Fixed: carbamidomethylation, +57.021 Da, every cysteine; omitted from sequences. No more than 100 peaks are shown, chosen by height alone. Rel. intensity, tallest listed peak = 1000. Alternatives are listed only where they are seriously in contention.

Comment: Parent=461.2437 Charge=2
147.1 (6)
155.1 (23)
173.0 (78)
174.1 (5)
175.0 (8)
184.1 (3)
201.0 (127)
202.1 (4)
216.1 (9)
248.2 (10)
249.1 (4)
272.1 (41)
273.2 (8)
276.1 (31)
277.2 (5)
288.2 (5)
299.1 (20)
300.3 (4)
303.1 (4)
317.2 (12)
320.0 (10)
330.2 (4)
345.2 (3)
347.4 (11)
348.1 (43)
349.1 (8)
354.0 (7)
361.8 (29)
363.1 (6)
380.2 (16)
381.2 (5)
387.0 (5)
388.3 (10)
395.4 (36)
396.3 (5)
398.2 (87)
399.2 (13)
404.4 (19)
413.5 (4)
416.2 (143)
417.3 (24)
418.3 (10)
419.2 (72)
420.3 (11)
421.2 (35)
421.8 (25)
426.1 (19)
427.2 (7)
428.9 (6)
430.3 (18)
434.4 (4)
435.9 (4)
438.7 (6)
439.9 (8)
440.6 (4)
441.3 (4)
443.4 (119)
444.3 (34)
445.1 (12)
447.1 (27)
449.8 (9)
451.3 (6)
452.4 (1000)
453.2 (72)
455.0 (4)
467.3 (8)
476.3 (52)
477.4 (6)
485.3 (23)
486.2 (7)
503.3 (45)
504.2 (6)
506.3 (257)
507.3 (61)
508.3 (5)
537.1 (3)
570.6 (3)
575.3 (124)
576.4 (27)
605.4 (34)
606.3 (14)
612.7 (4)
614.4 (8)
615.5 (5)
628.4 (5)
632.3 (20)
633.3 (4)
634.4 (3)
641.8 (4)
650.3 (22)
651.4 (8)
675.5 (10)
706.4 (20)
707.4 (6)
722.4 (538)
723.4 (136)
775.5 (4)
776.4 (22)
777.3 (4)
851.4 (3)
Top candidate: GGTTVSFPR
Confidence: 0.99
Modifications: none | Chemical formula: C40H64N12O13 | Monoisotopic mass: 920.4716 Da | Precursor error: +1.4 ppm | Protein match: Protein translocase subunit SecF (secF, P9WGN9) | Position in protein: 95-103 | Neutral mass: 920.473 Da
Fragment annotation:
y(2) 272.1
b(5)-H2O 398.2
b(5)-H2O M+1 399.2
b(5) 416.2
b(5) M+1 417.3
y(3) 419.2
y(3) M+1 420.3
precursor-H2O²⁺ 452.4
b(6)-H2O 485.3
b(6)-H2O M+1 486.2
b(6) 503.3
b(6) M+1 504.2
y(4) 506.3
y(4) M+1 507.3
y(5) 605.4
y(5) M+1 606.3
b(7)-H2O 632.3
b(7)-H2O M+1 633.3
b(7) 650.3
b(7) M+1 651.4

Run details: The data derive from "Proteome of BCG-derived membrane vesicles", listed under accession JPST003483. Species of origin: Mycobacterium tuberculosis variant bovis BCG. Sample details: strain: BCG; material: membrane vesicles; extract: SDS-PAGE in-gel tryptic digest. Digestion of the proteins employed trypsin. Instrument = LTQ Orbitrap Velos Pro. Fragments were measured at unit resolution, so match them within 0.5 m/z.